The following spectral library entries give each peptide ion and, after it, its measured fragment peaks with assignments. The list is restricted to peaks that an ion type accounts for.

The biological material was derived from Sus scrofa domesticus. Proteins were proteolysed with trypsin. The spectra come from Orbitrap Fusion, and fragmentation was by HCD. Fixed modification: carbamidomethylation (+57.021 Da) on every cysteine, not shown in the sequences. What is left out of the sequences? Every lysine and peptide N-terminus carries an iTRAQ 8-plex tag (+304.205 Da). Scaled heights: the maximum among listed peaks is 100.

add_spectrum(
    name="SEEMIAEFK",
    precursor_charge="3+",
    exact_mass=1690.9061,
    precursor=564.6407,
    ions=[(392.240, 8, "b1"), (451.314, 100, "y1"), (521.283, 15, "b2"), (598.384, 30, "y2"), (622.332, 11, "a3"), (650.326, 93, "b3"), (727.422, 10, "y3"), (753.365, 12, "a4"), (781.366, 64, "b4"), (798.463, 12, "y4"), (894.452, 13, "b5")]
)
Confidence: 0.99